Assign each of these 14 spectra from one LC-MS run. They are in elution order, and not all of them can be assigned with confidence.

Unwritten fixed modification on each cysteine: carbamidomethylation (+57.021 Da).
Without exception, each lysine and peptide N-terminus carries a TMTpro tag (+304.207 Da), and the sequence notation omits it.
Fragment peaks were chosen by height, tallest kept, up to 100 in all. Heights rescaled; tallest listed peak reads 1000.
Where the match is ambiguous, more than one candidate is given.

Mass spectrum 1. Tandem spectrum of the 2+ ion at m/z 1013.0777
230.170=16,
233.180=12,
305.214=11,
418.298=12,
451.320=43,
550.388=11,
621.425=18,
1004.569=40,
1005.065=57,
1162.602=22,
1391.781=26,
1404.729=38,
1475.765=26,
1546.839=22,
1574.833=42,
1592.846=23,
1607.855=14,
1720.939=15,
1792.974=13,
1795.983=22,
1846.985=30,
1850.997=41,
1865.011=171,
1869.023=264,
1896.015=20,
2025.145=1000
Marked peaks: 2025.15 (precursor); 1005.07 (precursor-NH3^2+ iso1); 451.32 (y1); 1574.83 (b11); 1004.57 (precursor-NH3^2+); 1404.73 (b9); 1475.77 (b10); 1391.78 (y9); 1546.84 (a11); 1162.60 (b7); 621.43 (y3); 1607.86 (y11); 418.30 (b1); 305.21 (whole tag); 550.39 (y2)
Leading candidate: ISENREEIEAVK
Estimated confidence: 0.90
Not ruled out: none
Explained intensity: 69% | Measured neutral mass: 2024.141 Da

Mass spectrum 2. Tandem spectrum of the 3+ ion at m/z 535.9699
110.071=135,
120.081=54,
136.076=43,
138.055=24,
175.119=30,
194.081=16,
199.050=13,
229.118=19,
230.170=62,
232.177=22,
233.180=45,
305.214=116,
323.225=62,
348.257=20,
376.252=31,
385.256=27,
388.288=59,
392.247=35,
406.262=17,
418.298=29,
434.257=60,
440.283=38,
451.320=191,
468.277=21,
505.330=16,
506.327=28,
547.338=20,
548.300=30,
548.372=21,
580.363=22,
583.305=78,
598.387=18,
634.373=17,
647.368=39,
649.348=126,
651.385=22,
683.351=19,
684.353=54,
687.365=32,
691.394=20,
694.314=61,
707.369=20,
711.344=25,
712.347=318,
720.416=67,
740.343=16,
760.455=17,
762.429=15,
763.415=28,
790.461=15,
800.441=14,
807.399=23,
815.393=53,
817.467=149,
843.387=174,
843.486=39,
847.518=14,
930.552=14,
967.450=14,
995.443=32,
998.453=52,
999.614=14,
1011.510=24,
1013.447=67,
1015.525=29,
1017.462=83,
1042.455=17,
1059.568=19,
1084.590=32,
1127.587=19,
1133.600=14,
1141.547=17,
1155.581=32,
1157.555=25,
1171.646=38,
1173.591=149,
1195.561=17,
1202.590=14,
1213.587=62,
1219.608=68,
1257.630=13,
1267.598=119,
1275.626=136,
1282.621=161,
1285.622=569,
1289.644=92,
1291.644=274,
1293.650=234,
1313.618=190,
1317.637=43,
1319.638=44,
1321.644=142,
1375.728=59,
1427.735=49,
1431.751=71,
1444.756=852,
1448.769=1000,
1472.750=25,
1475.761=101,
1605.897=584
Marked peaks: nothing assigned
Leading candidate: unknown
Measured neutral mass: 1604.888 Da

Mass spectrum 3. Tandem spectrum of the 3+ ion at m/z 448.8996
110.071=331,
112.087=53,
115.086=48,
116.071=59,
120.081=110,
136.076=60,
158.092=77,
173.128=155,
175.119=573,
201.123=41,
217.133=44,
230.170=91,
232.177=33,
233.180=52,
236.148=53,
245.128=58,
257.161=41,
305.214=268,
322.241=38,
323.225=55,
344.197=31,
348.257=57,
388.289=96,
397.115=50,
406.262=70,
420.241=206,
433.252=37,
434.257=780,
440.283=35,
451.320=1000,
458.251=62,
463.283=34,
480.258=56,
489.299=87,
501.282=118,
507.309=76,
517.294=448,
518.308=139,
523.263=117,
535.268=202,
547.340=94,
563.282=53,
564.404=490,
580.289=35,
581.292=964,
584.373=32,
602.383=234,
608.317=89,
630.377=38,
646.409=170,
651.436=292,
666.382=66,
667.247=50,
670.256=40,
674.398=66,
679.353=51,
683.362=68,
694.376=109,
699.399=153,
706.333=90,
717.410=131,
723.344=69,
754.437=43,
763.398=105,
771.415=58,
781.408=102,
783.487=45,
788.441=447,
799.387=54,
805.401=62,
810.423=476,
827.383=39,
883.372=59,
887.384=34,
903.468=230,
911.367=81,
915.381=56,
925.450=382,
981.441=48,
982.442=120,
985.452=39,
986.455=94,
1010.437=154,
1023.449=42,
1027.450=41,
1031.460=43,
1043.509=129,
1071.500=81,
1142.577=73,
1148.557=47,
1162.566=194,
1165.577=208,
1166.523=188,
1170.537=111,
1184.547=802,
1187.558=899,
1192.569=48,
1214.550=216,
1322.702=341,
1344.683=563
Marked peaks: 175.12 (y1); 1344.68 (precursor); 788.44 (y7); 925.45 (y8); 305.21 (whole tag); 420.24 (b1); 518.31 (y4); 1043.51 (a7); 501.28 (y4-NH3); 120.08 (immonium F); 1071.50 (b7); 158.09 (y1-NH3); 674.40 (y6); 771.42 (y7-NH3); 799.39 (a5); 112.09 (immonium R-NH3); 257.16 (y2-NH3); 827.38 (b5)
Leading candidate: DDNGVPFVR + a sodium ion in place of a proton (+21.982 Da) (site open)
Estimated confidence: 0.40
Not ruled out: none
Measured neutral mass: 1343.677 Da

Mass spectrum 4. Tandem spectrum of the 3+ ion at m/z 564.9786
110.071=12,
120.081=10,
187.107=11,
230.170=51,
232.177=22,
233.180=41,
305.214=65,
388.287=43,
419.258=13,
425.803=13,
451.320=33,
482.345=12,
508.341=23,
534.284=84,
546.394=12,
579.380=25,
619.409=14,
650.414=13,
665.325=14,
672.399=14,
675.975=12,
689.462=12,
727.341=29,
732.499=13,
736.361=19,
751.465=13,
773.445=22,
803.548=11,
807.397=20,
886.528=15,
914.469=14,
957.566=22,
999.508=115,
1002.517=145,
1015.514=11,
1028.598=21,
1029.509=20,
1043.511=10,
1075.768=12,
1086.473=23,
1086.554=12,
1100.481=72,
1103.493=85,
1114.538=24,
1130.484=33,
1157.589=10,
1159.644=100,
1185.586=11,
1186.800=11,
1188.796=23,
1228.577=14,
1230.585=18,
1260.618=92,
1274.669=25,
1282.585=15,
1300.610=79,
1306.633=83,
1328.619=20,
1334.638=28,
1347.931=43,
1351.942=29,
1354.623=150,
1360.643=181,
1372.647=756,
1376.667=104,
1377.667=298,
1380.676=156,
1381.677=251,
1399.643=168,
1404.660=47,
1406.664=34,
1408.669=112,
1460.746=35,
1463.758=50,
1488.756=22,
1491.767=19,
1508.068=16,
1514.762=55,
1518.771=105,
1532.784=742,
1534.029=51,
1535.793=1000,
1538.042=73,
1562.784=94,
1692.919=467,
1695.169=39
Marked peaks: nothing assigned
Leading candidate: unidentified
Measured neutral mass: 1691.914 Da

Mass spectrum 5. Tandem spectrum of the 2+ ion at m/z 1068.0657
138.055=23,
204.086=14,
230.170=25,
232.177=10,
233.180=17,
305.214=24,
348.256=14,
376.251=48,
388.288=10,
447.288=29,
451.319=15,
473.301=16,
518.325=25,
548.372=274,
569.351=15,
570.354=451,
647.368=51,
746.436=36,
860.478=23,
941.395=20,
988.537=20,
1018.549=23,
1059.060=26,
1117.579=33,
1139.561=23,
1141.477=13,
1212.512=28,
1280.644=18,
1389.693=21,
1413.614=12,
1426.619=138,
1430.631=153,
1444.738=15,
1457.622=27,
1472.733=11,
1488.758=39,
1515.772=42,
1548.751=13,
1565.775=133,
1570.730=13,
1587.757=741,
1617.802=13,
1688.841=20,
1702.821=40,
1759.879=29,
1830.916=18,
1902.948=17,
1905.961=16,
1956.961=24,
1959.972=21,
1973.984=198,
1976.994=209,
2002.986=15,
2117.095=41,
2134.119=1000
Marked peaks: 1587.76 (b12); 548.37 (y2); 647.37 (b4); 376.25 (b1); 1488.76 (y10); 746.44 (b5); 1117.58 (b8); 447.29 (b2); 1759.88 (y13); 1059.06 (precursor-H2O^2+); 518.33 (b3); 305.21 (whole tag); 1018.55 (y6); 860.48 (b6); 1389.69 (y9); 988.54 (b7); 1688.84 (y12); 1280.64 (b9); 451.32 (y1); 348.26 (a1); 1617.80 (y11); 1570.73 (b12-NH3)
Leading candidate: AAAEVNQEYGLDPK + a sodium ion in place of a proton (+21.982 Da) (site open)
Estimated confidence: 0.90
Not ruled out: none
Measured neutral mass: 2134.117 Da

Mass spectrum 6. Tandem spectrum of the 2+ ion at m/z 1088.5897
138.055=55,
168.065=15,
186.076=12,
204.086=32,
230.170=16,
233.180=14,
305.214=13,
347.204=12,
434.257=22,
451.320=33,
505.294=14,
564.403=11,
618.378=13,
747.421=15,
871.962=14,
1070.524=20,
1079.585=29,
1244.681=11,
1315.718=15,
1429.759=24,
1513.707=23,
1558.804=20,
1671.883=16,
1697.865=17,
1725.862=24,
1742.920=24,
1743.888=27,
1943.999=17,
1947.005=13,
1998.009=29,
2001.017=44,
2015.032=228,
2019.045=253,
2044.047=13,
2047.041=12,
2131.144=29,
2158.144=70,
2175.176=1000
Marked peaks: 451.32 (y1); 1079.59 (precursor-H2O^2+); 1725.86 (b13); 1429.76 (y10); 1742.92 (y13); 1513.71 (b11); 434.26 (b1); 1558.80 (y11); 1697.87 (a13); 1671.88 (y12); 747.42 (b4); 1315.72 (y9); 871.96 (y13^2+); 505.29 (b2); 305.21 (whole tag); 618.38 (b3); 564.40 (y2); 1244.68 (y8)
Leading candidate: EALENANTNTEVLK, carrying a sodium ion in place of a proton (+21.982 Da) at an undetermined site
Estimated confidence: 0.40
Not ruled out: none
Measured neutral mass: 2175.165 Da

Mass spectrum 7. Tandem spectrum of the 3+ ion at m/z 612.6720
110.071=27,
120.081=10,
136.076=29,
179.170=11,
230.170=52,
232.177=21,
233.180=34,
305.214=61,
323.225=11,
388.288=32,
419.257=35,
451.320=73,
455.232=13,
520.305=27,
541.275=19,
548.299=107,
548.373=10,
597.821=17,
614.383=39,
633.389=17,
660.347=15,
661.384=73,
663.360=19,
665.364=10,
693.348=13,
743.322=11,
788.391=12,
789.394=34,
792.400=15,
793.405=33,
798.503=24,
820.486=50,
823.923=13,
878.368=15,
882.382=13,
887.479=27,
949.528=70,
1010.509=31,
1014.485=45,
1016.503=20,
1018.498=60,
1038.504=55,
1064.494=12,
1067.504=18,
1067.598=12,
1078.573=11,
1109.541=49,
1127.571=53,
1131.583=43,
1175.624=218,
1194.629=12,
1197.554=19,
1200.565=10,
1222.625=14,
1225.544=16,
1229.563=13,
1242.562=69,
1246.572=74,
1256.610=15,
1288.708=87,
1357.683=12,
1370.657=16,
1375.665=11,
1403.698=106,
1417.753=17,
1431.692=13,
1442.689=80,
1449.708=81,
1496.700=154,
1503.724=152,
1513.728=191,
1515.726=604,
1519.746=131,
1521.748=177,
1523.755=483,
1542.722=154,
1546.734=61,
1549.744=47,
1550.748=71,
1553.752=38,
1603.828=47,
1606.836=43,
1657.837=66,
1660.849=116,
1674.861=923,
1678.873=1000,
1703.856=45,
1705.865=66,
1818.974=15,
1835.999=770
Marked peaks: 1836.00 (precursor); 1175.62 (y7); 548.30 (b2); 1288.71 (y8); 661.38 (b3); 451.32 (y1); 949.53 (y5); 305.21 (whole tag); 1038.50 (b6); 1109.54 (b7); 614.38 (y2); 419.26 (b1); 1010.51 (a6); 136.08 (immonium Y); 887.48 (b5); 520.31 (a2); 798.50 (y4); 633.39 (a3); 1417.75 (y9); 1222.63 (b8); 1194.63 (a8); 1078.57 (y6)
Leading candidate: NEIPEEALYK and a sodium ion in place of a proton (+21.982 Da), position not fixed by the fragments
Estimated confidence: 0.40
Not ruled out: none
Measured neutral mass: 1834.994 Da

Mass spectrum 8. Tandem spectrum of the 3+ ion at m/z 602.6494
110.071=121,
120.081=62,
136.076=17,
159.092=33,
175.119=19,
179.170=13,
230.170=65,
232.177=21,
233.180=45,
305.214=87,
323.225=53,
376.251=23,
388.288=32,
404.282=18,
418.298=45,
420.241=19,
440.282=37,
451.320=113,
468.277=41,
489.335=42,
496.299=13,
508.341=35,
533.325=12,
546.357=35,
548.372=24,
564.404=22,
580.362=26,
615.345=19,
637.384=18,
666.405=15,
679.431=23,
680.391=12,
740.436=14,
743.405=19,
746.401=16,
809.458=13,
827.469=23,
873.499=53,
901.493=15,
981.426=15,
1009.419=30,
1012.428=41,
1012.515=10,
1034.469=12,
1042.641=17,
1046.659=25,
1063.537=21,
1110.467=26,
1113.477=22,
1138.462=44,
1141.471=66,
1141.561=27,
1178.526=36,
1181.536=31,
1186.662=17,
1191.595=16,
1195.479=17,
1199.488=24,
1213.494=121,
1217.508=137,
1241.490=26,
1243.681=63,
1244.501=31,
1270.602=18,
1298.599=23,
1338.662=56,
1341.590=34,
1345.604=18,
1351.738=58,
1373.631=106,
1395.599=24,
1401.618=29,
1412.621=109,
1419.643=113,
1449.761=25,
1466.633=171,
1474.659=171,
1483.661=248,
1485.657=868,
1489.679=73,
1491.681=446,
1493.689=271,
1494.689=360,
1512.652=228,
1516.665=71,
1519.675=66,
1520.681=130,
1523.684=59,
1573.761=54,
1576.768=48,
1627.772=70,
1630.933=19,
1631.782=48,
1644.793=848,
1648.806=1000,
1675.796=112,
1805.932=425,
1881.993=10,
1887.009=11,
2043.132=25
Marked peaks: nothing assigned
Leading candidate: no reliable match
Measured neutral mass: 1804.926 Da

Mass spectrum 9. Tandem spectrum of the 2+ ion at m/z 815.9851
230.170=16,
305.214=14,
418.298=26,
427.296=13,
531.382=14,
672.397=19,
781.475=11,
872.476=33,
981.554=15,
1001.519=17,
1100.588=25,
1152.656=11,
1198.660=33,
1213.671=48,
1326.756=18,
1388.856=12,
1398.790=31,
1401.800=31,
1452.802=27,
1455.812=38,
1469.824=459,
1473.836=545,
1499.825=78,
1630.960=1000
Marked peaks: 1630.96 (precursor); 1213.67 (y8); 872.48 (y5); 418.30 (b1); 1100.59 (y7); 1001.52 (y6); 981.55 (b6); 305.21 (whole tag); 531.38 (b2)
Leading candidate: LLVEAEQAK, carrying a sodium ion in place of a proton (+21.982 Da) at an undetermined site
Estimated confidence: 0.40
Not ruled out: none
Measured neutral mass: 1629.956 Da

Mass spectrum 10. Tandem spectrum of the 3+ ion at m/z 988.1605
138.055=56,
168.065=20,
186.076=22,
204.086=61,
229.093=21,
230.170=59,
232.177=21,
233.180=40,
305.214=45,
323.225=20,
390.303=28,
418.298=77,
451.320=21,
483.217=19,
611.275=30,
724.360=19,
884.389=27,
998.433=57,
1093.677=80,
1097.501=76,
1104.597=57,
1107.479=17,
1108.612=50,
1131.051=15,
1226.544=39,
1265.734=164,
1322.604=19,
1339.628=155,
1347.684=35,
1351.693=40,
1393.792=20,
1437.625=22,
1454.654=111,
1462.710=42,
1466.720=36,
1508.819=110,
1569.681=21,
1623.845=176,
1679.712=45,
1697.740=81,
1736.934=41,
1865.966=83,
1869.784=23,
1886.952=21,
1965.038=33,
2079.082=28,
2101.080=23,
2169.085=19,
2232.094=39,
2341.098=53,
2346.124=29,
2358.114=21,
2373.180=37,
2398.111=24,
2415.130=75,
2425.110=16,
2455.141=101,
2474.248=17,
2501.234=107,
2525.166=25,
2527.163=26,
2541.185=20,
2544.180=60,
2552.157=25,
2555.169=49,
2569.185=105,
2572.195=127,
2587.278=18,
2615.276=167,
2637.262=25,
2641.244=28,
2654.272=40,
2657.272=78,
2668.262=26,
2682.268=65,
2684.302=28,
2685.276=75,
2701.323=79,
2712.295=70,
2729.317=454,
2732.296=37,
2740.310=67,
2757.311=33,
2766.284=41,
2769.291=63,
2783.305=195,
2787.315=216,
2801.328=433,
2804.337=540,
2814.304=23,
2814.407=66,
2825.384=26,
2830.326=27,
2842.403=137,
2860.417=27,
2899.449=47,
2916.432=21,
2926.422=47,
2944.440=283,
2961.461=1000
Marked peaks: nothing assigned
Leading candidate: no reliable match
Measured neutral mass: 2961.460 Da

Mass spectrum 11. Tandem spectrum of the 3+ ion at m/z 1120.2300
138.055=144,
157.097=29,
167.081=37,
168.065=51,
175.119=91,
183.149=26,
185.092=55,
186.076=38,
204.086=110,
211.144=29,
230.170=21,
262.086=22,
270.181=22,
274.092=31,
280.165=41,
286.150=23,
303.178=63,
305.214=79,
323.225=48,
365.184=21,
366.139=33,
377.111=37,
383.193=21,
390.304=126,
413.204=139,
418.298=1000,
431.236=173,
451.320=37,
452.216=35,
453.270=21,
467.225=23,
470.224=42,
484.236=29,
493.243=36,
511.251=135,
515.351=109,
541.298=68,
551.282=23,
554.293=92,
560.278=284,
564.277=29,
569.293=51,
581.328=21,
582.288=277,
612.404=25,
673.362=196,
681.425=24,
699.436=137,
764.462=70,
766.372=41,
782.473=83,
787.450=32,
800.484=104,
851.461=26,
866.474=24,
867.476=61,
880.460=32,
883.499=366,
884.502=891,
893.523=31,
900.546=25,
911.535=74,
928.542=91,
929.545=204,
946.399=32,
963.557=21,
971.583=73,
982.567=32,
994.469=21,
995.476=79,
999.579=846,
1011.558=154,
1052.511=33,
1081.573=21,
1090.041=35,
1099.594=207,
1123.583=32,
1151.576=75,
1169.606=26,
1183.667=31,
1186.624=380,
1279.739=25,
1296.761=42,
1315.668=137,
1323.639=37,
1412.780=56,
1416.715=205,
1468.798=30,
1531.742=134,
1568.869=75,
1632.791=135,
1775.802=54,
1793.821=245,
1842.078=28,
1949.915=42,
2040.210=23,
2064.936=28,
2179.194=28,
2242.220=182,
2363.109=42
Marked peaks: 418.30 (b1); 999.58 (b7); 883.50 (y7); 560.28 (y4); 582.29 (PPSTQA internal); 673.36 (y5); 431.24 (y3); 699.44 (b4); 511.25 (PPSTQ internal); 390.30 (a1); 515.35 (b2); 800.48 (b5); 175.12 (y1); 928.54 (b6); 782.47 (b5-H2O); 305.21 (whole tag); 971.58 (a7); 303.18 (y2); 185.09 (PS internal); 766.37 (y13^2+); 167.08 (PS-H2O internal); 377.11 (CTD internal); 1183.67 (b9); 157.10 (GV internal); 211.14 (PL internal); 183.15 (PL-CO internal); 900.55 (a6); 612.40 (b3); 866.47 (y7-NH3); 681.43 (b4-H2O); 286.15 (y2-NH3); 262.09 (CT internal); 383.19 (PPST internal); 581.33 (PLLEQ internal); 1081.57 (y9-H2O); 453.27 (Q(+0.98)PLL internal)
Leading candidate: LPPSTQAPSINGVCTDTESSQ(+0.98)PLLEQQR
Estimated confidence: 0.50
Not ruled out: none
Measured neutral mass: 3357.668 Da

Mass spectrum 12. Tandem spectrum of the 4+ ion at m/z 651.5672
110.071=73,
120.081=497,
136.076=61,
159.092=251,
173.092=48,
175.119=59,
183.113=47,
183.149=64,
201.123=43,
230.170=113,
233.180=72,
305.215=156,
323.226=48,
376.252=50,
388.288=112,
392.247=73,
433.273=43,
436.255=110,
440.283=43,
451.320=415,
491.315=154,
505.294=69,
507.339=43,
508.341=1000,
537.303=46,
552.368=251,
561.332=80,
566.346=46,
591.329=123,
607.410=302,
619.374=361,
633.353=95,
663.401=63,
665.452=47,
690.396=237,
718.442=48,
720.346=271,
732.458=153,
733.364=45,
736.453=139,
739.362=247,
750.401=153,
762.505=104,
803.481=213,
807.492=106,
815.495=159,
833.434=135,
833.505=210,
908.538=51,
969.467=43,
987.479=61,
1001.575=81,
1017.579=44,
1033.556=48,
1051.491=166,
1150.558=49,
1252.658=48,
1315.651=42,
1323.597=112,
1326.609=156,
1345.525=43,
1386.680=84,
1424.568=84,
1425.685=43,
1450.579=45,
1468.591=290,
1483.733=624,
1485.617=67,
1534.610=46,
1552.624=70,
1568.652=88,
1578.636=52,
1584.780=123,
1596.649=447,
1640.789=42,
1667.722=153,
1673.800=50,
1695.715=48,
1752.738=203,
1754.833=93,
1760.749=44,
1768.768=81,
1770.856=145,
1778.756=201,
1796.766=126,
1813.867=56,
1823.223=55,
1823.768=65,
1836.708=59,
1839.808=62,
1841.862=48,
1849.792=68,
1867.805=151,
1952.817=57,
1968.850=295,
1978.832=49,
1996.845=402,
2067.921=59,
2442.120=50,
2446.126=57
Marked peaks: 508.34 (y2); 120.08 (immonium F); 1596.65 (b11); 451.32 (y1); 1996.85 (b15); 607.41 (y3); 1968.85 (a15); 1468.59 (b10); 739.36 (b4); 1778.76 (b13-H2O); 305.22 (whole tag); 491.32 (y2-NH3); 1667.72 (a12); 1867.81 (b14); 736.45 (y4); 1796.77 (b13); 436.26 (b1); 807.49 (y5); 1568.65 (a11); 1768.77 (a13); 1849.79 (b14-H2O); 1839.81 (a14); 987.48 (b6); 1578.64 (b11-H2O); 908.54 (y6); 1978.83 (b15-H2O); 718.44 (y4-H2O); 1695.72 (b12); 537.30 (b2); 1450.58 (b10-H2O); 969.47 (b6-H2O)
Leading candidate: MTDSFTEQADQVTAEVGK plus a calcium ion in place of two protons (+37.947 Da), site not determined
Estimated confidence: 0.90
Not ruled out: none
Measured neutral mass: 2602.240 Da

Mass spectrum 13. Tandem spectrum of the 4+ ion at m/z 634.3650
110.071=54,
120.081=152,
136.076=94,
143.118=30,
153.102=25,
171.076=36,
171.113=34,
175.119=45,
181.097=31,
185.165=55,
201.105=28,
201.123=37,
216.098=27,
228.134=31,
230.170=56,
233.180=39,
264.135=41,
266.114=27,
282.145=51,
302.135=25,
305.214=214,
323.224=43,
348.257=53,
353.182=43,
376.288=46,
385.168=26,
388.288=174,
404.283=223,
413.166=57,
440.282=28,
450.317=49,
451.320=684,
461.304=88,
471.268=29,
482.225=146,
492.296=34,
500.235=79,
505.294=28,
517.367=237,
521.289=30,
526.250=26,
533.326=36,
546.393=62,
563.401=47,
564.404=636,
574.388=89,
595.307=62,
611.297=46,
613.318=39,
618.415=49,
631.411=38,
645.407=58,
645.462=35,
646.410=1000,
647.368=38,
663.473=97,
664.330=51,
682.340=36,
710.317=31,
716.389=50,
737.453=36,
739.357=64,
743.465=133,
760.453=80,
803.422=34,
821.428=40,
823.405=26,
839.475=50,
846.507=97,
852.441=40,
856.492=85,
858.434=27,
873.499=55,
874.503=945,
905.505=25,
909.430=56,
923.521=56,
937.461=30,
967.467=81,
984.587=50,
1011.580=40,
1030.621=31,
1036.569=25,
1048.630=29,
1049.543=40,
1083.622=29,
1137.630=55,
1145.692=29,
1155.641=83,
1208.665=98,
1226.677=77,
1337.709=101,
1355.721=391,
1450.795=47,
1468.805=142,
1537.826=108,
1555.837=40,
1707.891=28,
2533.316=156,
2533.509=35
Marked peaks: 646.41 (b3); 874.50 (b5); 451.32 (y1); 564.40 (y2); 1355.72 (b10); 517.37 (b2); 404.28 (b1); 305.21 (whole tag); 482.23 (PT(-18.01)TAE internal); 1468.81 (b11); 743.47 (b4); 1537.83 (b12-H2O); 1337.71 (b10-H2O); 1208.67 (b9-H2O); 663.47 (y3); 846.51 (a5); 856.49 (b5-H2O); 1155.64 (b8); 1226.68 (b9); 595.31 (PT(-18.01)TAEI internal); 546.39 (y2-H2O); 1137.63 (b8-H2O); 282.15 (PT(-18.01)T internal); 618.42 (a3); 1450.80 (b11-H2O); 376.29 (a1); 353.18 (PT(-18.01)TA internal); 264.14 (PT(-18.01)T-H2O internal); 1555.84 (b12); 201.12 (IS internal); 645.46 (y3-H2O); 171.11 (AV internal); 228.13 (GAV internal); 181.10 (PT(-18.01) internal); 143.12 (AV-CO internal); 1048.63 (y8-H2O); 216.10 (SGA internal); 302.14 (TAE internal); 153.10 (PT(-18.01)-CO internal)
Leading candidate: VLEPMPT(-18.01)TAEISTSGAVLK
Estimated confidence: 0.60
Not ruled out: VLEPMPTT(-18.01)AEISTSGAVLK (confidence 0.30)
The doubt is over which residue is modified.
Measured neutral mass: 2533.431 Da

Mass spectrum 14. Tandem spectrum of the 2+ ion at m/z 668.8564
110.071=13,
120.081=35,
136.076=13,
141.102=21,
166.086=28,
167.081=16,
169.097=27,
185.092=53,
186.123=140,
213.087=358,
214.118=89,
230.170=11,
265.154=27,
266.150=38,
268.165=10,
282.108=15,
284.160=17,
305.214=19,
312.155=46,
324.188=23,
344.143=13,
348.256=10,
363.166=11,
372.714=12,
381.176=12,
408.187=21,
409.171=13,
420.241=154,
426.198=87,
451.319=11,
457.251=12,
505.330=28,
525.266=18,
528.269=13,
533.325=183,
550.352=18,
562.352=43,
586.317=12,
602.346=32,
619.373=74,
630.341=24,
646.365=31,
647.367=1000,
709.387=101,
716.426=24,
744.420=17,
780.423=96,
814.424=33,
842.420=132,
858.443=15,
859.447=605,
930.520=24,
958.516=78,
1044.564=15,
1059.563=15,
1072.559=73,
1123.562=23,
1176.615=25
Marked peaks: 647.37 (b3); 859.45 (b5); 213.09 (PD internal); 533.33 (b2); 420.24 (b1); 186.12 (VN-CO internal); 842.42 (b5-NH3); 214.12 (VN internal); 426.20 (NPDV internal); 958.52 (b6); 619.37 (a3); 1072.56 (b7); 185.09 (PD-CO internal); 312.16 (PDV internal); 120.08 (immonium F); 505.33 (a2); 166.09 (y1); 265.15 (y2); 930.52 (a6); 716.43 (a4); 630.34 (b3-NH3); 305.21 (whole tag); 525.27 (PDVNV internal); 744.42 (b4); 1044.56 (a7)
Leading candidate: DLNPDVNVF
Estimated confidence: 0.99
Not ruled out: none
Explained intensity: 81% | Measured neutral mass: 1335.698 Da

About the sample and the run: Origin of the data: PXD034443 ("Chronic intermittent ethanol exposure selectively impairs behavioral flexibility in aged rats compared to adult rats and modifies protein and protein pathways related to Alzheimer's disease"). Derived from Rattus norvegicus. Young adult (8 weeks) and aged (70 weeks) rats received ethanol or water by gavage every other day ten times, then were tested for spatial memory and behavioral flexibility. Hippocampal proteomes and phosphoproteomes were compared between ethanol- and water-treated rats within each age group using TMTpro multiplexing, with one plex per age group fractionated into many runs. Recorded for this sample: material: hippocampus; time: aged (70 weeks old at start); tmt mix: ethanol gavage and water gavage rats; fraction: 17. The peptides come from proteins digested with trypsin. The instrument in this experiment was Q Exactive HF.